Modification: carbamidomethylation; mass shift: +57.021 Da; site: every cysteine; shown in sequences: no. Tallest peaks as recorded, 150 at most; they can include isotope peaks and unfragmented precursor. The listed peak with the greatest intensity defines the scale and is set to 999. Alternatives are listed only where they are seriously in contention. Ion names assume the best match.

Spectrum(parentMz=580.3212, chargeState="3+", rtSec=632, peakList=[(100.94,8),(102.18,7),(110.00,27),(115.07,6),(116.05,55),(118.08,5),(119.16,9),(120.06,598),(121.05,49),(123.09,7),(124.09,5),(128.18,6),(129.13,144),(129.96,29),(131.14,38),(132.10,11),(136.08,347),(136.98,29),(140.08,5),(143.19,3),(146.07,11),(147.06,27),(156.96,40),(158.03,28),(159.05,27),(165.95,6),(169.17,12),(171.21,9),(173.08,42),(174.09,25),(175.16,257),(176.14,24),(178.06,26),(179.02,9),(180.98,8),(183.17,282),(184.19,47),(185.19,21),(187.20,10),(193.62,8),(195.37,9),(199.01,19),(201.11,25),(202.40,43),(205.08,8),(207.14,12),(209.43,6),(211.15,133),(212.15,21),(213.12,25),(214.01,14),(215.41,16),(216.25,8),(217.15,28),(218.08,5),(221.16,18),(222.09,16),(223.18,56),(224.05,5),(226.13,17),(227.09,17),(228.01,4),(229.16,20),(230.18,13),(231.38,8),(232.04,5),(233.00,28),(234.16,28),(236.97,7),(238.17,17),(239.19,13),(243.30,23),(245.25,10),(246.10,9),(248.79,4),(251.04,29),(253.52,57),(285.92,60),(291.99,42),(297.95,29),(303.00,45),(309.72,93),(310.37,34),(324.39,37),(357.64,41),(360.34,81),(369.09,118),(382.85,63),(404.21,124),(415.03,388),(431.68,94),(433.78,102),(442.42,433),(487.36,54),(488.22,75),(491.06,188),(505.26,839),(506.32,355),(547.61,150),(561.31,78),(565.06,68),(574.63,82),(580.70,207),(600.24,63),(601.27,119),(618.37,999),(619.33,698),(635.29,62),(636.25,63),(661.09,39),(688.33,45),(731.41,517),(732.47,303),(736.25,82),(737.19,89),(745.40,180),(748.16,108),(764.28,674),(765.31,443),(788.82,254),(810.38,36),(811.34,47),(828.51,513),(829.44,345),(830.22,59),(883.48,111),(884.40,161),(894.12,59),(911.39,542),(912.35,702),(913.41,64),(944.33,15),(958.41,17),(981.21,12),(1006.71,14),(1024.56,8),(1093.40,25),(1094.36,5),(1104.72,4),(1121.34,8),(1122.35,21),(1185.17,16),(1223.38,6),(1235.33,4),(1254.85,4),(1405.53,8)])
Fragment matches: 175.16 -> y1 +R | 404.21 -> y3 +TK | 505.26 -> y4 +T | 618.37 -> y5 +L | 309.72 -> y5(2+) | 731.41 -> y6 +L | 828.51 -> y7 +P | 415.03 -> y7(2+) | 369.09 -> y9(3+) +EF | 688.33 -> y11(2+) +RD | 745.40 -> y12(2+) +L | 788.82 -> y13(2+) +S | 251.04 -> b2 +YS | 635.29 -> b5 +LRD | 764.28 -> b6 +E | 382.85 -> b6(2+) | 911.39 -> b7 +F | 561.31 -> b9(2+) +PL | 487.36 -> y4-H2O | 233.00 -> b2-H2O | 601.27 -> y10-H2O(2+) or y5-NH3 | 574.63 -> precursor-H2O(3+) | 120.06 -> immonium F | 136.08 -> immonium Y | 506.32 -> y4 iso1 | 732.47 -> y6 iso1 | 829.44 -> y7 iso1
Leading candidate: YSLRDEFPLLTTKR
Chance of being right: 0.99
Other contenders: n/a
Elemental formula: C79H127N21O23; Monoisotopic mass: 1737.9414 Da; Bonds covered: 11 of 13; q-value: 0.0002; Observed mass: 1737.942 Da

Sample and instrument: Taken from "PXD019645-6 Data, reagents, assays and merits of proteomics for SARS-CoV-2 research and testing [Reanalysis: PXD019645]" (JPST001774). Proteins were subjected to digestion with trypsin. Spectra were acquired on Orbitrap Fusion Lumos. Fragments were measured at unit resolution, so match them within 0.5 m/z.